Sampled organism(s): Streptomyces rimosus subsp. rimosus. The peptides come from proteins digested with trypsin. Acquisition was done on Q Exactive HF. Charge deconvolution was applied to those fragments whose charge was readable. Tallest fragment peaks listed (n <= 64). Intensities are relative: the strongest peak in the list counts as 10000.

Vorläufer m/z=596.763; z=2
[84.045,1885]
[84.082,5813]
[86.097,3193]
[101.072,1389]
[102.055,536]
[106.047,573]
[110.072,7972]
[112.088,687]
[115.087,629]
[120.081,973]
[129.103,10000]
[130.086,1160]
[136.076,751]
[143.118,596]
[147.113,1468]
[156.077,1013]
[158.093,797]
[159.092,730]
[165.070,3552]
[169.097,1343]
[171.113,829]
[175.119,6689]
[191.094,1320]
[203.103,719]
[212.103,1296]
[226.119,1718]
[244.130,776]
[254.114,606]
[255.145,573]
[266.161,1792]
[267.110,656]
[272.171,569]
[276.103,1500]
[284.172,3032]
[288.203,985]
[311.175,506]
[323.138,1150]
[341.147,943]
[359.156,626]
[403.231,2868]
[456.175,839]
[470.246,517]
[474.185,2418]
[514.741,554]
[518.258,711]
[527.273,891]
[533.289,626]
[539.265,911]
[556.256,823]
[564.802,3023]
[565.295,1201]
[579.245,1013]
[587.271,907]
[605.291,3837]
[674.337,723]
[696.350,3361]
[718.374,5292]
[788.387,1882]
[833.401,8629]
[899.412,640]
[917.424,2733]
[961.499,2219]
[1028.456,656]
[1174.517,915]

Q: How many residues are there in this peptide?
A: Number of residues: 9.

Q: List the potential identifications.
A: M[Oxidation]QENFGWHK
Assignment confidence: 99%

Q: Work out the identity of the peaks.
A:
| m/z | ion |
|---|---|
| 84.045 | imm E-H2O |
| 84.082 | imm K-NH3 |
| 101.072 | imm Q |
| 102.055 | imm E |
| 110.072 | imm H |
| 120.081 | imm F |
| 129.103 | y1-H2O+ |
| 130.086 | y1-NH3+ |
| 147.113 | y1+ |
| 159.092 | imm W |
| 212.103 | b2-CH4SO+ |
| 266.161 | y2-H2O+ |
| 276.103 | b2+ |
| 284.172 | y2+ |
| 341.147 | b3-CH4SO+ |
| 470.246 | y3+ |
| 514.741 | y8-NH3++ |
| 527.273 | y4+ |
| 674.337 | y5+ |
| 788.387 | y6+ |
| 899.412 | y7-H2O+ |
| 917.424 | y7+ |
| 1028.456 | y8-NH3+ |

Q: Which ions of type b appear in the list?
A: b2.

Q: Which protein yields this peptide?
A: Bacterioferritin (bfr, A0ABY3Z9L6), residues 31 to 39.

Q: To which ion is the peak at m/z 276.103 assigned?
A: What appears at m/z 276.103 is b2+, namely the first 2 residues (MQ), charge 1+.